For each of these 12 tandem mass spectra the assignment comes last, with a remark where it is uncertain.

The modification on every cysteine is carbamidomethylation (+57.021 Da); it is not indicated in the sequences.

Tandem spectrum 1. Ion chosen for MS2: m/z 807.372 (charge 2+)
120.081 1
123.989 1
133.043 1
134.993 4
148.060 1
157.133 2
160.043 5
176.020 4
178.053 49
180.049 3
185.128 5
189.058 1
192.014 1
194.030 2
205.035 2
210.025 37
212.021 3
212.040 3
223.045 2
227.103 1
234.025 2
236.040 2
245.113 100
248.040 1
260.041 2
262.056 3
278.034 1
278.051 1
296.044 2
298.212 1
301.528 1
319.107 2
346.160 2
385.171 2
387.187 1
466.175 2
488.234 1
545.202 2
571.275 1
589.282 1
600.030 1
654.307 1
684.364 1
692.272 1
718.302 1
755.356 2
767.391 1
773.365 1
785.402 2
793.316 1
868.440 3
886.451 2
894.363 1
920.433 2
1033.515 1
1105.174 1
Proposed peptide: IAISDTTTTFCGTPE (confidence 0.90)
Modified residues: only the fixed ones
Theoretical neutral mass: 1612.7291 Da
Intensity explained: 47%
Source protein: Serine/threonine-protein kinase Sgk3 (SGK3, Q96BR1)
Observed mass: 1612.729 Da
Matched peaks:
120.08 → imm F
133.04 → imm C(cam)
148.06 → y1
157.13 → a2
185.13 → b2
227.10 → y2-H2O
245.11 → y2
298.21 → b3
319.11 → CGT internal
346.16 → y3
385.17 → y4-H2O
387.19 → AISD internal
466.18 → TFCG internal
545.20 → y5-H2O
692.27 → y6-H2O
785.40 → b8-H2O
793.32 → y7-H2O
886.45 → b9-H2O
894.36 → y8-H2O
1033.52 → b10-H2O

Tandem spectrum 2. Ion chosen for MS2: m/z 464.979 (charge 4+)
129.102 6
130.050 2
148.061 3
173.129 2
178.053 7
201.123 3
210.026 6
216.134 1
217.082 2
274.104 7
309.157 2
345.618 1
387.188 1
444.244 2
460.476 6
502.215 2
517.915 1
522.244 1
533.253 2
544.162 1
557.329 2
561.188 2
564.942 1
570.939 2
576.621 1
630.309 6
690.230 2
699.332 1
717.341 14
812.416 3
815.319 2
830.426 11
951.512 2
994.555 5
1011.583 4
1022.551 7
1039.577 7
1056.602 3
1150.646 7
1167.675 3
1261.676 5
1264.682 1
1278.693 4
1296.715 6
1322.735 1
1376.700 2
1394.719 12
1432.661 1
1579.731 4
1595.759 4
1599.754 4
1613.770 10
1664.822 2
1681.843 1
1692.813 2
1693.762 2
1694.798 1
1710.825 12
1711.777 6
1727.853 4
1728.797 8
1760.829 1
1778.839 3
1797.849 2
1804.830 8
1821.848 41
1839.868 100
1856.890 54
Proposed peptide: KDRQNRLGAKEDFLE with a calcium ion in place of two protons (+37.947 Da); the site is not settled (confidence 0.40)
Observed mass: 1855.887 Da
Matched peaks:
130.05 → y1-H2O
148.06 → y1
216.13 → a2
460.48 → precursor-H2O++++
561.19 → y4
690.23 → y5
951.51 → b8-NH3
1011.58 → a9
1022.55 → b9-NH3
1039.58 → b9
1150.65 → b10-NH3
1167.68 → b10
1278.69 → b11-H2O
1296.72 → b11
1432.66 → b12-NH3
1579.73 → b13-NH3
1595.76 → y13-H2O
1613.77 → y13
1692.81 → b14-NH3
1711.78 → y14-NH3
1728.80 → y14
1856.89 → precursor

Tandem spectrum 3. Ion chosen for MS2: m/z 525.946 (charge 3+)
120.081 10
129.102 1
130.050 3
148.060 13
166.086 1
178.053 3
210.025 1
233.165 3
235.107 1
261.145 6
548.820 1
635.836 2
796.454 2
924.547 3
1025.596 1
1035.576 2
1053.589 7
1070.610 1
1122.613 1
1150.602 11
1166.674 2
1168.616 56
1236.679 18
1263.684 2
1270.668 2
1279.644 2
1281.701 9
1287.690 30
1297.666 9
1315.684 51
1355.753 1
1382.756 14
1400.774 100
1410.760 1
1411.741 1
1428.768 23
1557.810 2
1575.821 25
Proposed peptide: RQNRLGAKEDFLE (confidence 0.99)
Modified residues: none
Theoretical neutral mass: 1574.8165 Da
Intensity explained: 84%
Source protein: Serine/threonine-protein kinase Sgk3 (SGK3, Q96BR1)
Observed mass: 1574.816 Da
Matched peaks:
120.08 → imm F
130.05 → y1-H2O
148.06 → y1
261.15 → y2
796.45 → b7
924.55 → b8
1025.60 → a9
1035.58 → b9-H2O
1053.59 → b9
1150.60 → b10-H2O
1168.62 → b10
1287.69 → a11
1297.67 → b11-H2O
1315.68 → b11
1400.77 → a12
1410.76 → b12-H2O
1411.74 → b12-NH3
1428.77 → b12
1575.82 → precursor

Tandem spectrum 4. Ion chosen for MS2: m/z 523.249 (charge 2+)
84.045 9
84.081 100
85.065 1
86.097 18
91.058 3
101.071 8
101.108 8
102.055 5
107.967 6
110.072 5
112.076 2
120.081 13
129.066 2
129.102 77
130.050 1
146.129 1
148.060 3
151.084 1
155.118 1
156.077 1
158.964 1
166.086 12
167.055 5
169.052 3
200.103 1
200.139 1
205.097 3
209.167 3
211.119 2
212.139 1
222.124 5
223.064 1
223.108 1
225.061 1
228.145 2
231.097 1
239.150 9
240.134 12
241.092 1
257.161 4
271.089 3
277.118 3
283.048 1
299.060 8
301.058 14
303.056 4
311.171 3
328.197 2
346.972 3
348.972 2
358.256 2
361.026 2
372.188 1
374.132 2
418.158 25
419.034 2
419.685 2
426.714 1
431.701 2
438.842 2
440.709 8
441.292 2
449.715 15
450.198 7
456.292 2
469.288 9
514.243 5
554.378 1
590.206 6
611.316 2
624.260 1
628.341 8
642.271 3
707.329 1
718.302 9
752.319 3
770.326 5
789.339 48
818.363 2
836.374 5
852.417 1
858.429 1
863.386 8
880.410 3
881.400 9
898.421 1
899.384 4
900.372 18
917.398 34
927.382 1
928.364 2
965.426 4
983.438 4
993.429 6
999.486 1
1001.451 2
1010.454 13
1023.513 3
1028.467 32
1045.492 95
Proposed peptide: KQAKGDTEF plus a sodium ion in place of a proton (+21.982 Da), site not determined (confidence 0.90)
Source protein: Calcyclin-binding protein (CACYBP, Q9HB71)
Observed mass: 1044.483 Da
Matched peaks:
84.05 → imm Q-NH3
84.08 → imm K-NH3
101.07 → imm Q
101.11 → a1
120.08 → imm F
166.09 → y1
239.15 → b2-H2O
240.13 → b2-NH3
257.16 → b2
311.17 → b3-NH3
328.20 → b3
372.19 → AKGD internal
418.16 → y3
431.70 → b8-H2O++
440.71 → b8++
450.20 → y8-H2O++
456.29 → b4
514.24 → precursor-H2O++
590.21 → y5
611.32 → b6-NH3
628.34 → b6
718.30 → y6
789.34 → y7
852.42 → a8
863.39 → b8-NH3
880.41 → b8
899.38 → y8-H2O
900.37 → y8-NH3
917.40 → y8
1045.49 → precursor

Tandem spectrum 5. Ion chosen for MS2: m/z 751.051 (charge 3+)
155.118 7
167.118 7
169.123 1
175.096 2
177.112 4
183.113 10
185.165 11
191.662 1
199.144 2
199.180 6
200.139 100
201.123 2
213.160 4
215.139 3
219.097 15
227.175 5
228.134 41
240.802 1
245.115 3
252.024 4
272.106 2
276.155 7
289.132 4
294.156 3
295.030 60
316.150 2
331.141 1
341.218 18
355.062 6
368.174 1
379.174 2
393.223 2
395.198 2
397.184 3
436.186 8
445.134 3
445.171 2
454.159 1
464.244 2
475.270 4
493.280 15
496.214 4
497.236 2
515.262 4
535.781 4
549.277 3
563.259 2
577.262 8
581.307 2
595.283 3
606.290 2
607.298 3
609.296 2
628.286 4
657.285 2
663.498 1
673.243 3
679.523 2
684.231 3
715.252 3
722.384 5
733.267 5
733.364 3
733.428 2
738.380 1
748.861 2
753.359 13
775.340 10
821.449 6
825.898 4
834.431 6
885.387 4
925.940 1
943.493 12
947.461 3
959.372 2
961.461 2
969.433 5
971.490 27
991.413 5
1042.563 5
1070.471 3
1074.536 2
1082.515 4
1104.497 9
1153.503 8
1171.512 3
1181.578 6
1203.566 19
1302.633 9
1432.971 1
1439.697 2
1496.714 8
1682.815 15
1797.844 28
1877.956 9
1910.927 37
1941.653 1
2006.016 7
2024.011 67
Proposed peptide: NILLDSVGHVVLTDFGLCKE with a sodium ion in place of a proton (+21.982 Da); the site is not settled (confidence 0.90)
Source protein: Serine/threonine-protein kinase Sgk3 (SGK3, Q96BR1)
Observed mass: 2250.131 Da
Matched peaks:
185.17 → VL-CO internal
199.14 → VV internal
199.18 → IL-CO internal
200.14 → a2
213.16 → VL internal
215.14 → LT internal
227.18 → IL internal
228.13 → b2
276.16 → y2
289.13 → CK internal
294.16 → VGH internal
316.15 → LDS internal
331.14 → GLC internal
341.22 → b3
368.17 → y6-H2O++
393.22 → VGHV internal
436.19 → y3
496.21 → y8++
606.29 → y5
748.86 → y13++
753.36 → y6
947.46 → y17-NH3++
991.41 → y8
1104.50 → y9
1203.57 → y10
1302.63 → y11
1439.70 → y12
1496.71 → y13
1682.82 → y15
1797.84 → y16
1910.93 → y17
2006.02 → y18-H2O
2024.01 → y18

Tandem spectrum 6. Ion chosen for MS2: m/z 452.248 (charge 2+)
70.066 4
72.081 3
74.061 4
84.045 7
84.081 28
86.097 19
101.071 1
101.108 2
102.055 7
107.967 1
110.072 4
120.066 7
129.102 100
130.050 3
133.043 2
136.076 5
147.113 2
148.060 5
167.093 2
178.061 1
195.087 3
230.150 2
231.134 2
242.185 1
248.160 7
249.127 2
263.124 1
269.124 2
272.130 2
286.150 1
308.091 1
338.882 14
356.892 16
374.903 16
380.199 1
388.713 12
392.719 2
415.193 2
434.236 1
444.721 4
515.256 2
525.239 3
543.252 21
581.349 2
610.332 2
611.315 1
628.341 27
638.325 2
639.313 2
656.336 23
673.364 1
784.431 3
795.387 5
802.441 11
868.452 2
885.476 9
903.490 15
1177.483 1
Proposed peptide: EREQIKT (confidence 0.99)
Modified residues: none
Theoretical neutral mass: 902.4821 Da
Intensity explained: 45%
Observed mass: 902.481 Da
Matched peaks:
74.06 → imm T
84.05 → imm E-H2O
84.08 → imm K-NH3
86.10 → imm L/I
101.07 → imm Q
101.11 → imm K
102.06 → a1
120.07 → y1
230.15 → y2-H2O
231.13 → y2-NH3
248.16 → y2
263.12 → b4-H2O++
269.12 → b2-NH3
272.13 → b4++
286.15 → b2
392.72 → b6++
415.19 → b3
515.26 → a4
525.24 → b4-H2O
543.25 → b4
628.34 → a5
638.33 → b5-H2O
639.31 → b5-NH3
656.34 → b5
784.43 → b6
903.49 → precursor

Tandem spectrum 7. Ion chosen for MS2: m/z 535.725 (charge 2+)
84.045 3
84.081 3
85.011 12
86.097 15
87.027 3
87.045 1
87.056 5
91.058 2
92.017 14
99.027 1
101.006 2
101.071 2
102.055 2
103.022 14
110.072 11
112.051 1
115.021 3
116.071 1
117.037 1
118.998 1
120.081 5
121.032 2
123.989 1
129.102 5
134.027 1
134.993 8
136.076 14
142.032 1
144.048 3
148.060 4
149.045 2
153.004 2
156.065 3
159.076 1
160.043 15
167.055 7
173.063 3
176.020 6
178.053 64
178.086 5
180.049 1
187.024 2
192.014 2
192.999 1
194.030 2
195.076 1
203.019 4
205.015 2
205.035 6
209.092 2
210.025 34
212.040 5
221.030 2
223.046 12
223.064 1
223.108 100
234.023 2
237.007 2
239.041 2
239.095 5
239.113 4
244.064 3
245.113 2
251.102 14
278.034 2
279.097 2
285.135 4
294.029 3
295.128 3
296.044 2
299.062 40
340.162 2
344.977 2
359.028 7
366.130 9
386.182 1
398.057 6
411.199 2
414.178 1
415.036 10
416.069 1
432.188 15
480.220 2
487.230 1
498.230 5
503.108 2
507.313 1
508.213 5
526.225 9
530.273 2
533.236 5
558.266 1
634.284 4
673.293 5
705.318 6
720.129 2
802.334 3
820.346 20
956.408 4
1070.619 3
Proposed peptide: SYDATTHFE (confidence 0.99)
Modified residues: none
Theoretical neutral mass: 1069.4353 Da
Intensity explained: 35%
Source protein: Rab GDP dissociation inhibitor alpha (GDI1, P31150)
Observed mass: 1069.435 Da
Matched peaks:
84.05 → imm E-H2O
102.06 → imm E
110.07 → imm H
120.08 → imm F
136.08 → imm Y
148.06 → y1
223.11 → a2
251.10 → b2
295.13 → y2
340.16 → TTH internal
366.13 → b3
386.18 → THF internal
411.20 → ATTH internal
414.18 → y3-H2O
432.19 → y3
487.23 → TTHF internal
533.24 → y4
634.28 → y5
705.32 → y6
802.33 → y7-H2O
820.35 → y7

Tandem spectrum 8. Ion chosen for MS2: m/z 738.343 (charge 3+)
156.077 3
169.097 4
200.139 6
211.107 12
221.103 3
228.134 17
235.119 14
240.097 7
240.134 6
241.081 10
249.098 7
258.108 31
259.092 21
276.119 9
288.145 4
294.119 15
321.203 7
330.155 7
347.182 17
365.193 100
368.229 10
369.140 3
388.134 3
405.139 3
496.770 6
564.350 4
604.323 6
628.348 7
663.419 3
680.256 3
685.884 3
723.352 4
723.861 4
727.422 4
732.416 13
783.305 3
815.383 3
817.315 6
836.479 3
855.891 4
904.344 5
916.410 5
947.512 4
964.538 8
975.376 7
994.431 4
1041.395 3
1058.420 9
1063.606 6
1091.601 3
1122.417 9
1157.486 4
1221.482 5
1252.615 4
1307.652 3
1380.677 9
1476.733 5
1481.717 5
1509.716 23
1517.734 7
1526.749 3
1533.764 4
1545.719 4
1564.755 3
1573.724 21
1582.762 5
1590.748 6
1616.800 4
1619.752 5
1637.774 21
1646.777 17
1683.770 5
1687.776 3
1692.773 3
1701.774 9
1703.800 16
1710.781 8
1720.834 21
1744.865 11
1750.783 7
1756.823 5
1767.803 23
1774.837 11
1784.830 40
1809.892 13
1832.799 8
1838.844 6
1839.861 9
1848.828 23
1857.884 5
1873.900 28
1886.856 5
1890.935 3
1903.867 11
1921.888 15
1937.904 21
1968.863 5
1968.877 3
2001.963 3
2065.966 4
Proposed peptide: VQHPAAKMIVM(+31.99)ASHM(+15.99)QEQE (confidence 0.20) / VQHPAAKM(+15.99)IVM(+31.99)ASHMQEQE (confidence 0.10)
The fragments leave the site open.
Observed mass: 2212.007 Da
Matched peaks (best match):
200.14 → a2
211.11 → b2-NH3
228.13 → b2
240.13 → PAA internal
258.11 → y2-H2O
259.09 → y2-NH3
276.12 → y2
347.18 → b3-H2O
365.19 → b3
368.23 → PAAK internal
388.13 → y3-NH3
604.32 → b6
680.26 → y5
732.42 → b7
817.32 → y6
904.34 → y7
916.41 → y16-NH3++
975.38 → y8
1533.76 → b14
1616.80 → b15-CH4SO
1687.78 → y15-CH4SO
1744.87 → b16-CH4SO
1784.83 → y16-CH4SO
1848.83 → y16
1873.90 → b17-CH4SO
1921.89 → y17-CH4SO
1937.90 → b17
1968.86 → y17-NH3
2001.96 → b18-CH4SO
2065.97 → b18

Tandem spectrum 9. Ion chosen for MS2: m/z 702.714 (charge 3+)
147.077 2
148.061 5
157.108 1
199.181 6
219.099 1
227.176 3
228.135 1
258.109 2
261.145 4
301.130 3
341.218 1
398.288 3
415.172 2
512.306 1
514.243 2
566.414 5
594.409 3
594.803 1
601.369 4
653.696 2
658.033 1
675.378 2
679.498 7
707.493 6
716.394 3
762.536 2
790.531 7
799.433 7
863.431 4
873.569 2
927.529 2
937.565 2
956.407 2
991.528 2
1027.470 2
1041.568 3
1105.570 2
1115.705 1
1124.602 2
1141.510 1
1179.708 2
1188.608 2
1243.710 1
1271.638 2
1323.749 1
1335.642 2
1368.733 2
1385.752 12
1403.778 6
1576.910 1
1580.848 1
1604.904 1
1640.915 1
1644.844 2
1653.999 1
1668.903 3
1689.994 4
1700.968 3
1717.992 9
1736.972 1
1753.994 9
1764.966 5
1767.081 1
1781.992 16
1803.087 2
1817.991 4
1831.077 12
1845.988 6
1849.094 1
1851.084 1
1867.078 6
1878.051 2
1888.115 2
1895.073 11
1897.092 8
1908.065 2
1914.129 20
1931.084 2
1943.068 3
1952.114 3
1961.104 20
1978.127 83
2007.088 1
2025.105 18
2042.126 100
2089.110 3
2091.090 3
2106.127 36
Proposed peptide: RIKPVLMM(+31.99)NKM(+15.99)DRALLE (confidence 0.20) / RIKPVLM(+31.99)MNKM(+15.99)DRALLE (confidence 0.15)
The fragments leave the site open.
Observed mass: 2105.120 Da
Matched peaks (best match):
148.06 → y1
261.15 → y2
398.29 → b3
566.41 → a5
594.41 → b5
601.37 → y5
679.50 → a6
707.49 → b6
716.39 → y6
799.43 → y7-CH4SO
863.43 → y7
927.53 → y8-CH4SO
991.53 → y8
1041.57 → y9-CH4SO
1105.57 → y9
1243.71 → b10
1335.64 → y11-CH4SO
1644.84 → b13-NH3
1668.90 → b14-CH4SO
1781.99 → b15-CH4SO
1817.99 → a15
1845.99 → b15
1895.07 → b16-CH4SO
2106.13 → precursor

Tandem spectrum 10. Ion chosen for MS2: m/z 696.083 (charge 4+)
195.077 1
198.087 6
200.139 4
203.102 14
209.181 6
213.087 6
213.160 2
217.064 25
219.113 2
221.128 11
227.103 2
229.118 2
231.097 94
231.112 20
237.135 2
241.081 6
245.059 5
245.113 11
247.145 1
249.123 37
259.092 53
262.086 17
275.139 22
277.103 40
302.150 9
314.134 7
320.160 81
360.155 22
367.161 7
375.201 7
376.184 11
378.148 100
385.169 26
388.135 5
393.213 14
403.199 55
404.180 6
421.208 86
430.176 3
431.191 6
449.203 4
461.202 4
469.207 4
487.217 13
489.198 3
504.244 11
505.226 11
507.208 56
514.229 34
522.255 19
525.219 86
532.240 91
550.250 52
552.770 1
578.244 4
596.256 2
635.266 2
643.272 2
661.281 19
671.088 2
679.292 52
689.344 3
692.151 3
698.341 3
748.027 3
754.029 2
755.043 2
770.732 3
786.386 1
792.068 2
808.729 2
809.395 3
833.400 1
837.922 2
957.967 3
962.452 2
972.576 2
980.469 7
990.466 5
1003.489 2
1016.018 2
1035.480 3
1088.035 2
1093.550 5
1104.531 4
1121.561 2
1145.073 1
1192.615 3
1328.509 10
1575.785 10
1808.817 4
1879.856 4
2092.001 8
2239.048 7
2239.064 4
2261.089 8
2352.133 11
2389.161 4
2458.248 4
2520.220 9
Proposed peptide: no reliable match
Observed mass: 2780.303 Da

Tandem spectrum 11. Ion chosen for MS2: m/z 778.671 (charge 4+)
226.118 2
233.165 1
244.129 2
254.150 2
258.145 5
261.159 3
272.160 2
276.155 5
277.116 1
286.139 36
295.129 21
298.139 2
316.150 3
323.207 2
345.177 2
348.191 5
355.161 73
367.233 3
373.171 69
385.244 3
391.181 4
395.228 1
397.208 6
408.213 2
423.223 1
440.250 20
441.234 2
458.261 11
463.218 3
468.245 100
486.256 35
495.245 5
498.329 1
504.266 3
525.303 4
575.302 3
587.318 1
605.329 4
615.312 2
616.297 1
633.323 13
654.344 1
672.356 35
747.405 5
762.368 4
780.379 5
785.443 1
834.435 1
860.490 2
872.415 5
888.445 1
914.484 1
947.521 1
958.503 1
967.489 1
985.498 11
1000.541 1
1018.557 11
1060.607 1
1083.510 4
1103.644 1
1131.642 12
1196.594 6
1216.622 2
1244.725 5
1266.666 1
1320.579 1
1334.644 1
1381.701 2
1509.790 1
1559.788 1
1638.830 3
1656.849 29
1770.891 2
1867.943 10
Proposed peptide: ALSLIYNKDLLPNPPKTW(+3.99)EEIPALDKE (confidence 0.85)
Modified residues: oxidation to kynurenine on W18
Theoretical neutral mass: 3110.6540 Da
Intensity explained: 41%
Source protein: Maltose/maltodextrin-binding periplasmic protein (malE, P0AEX9)
Observed mass: 3110.655 Da
Matched peaks:
254.15 → b3-H2O
258.15 → y2-H2O
272.16 → b3
276.16 → y2
323.21 → PPK internal
367.23 → b4-H2O
373.17 → y3-H2O
385.24 → b4
391.18 → y3
397.21 → PALD internal
486.26 → y4-H2O
498.33 → b5
504.27 → y4
525.30 → PALDK internal
575.30 → y5
654.34 → y6-H2O
672.36 → y6
785.44 → y7
914.48 → y8
1000.54 → b9-H2O
1018.56 → b9
1103.64 → a10
1131.64 → b10
1244.73 → b11
1334.64 → y11
1559.79 → y13
1638.83 → y14-H2O
1656.85 → y14
1770.89 → y15
1867.94 → y16

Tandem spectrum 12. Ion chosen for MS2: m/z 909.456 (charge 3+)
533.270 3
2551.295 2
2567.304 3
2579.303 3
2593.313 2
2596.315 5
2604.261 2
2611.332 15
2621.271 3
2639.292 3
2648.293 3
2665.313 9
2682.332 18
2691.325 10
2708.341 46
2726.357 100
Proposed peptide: DGGIIRRTKRKGEGYSNPNEGATVE and a sodium ion in place of a proton (+21.982 Da), position not fixed by the fragments (confidence 0.40)
Observed mass: 2725.346 Da
Matched peaks:
2551.30 → a24
2579.30 → b24
2593.31 → y24-H2O
2611.33 → y24
2726.36 → precursor

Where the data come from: Material from Homo sapiens was analysed. The protease used was Glu-C. Instrument | Q Exactive. Fragment peaks have been charge-reduced to 1+ wherever their charge could be determined.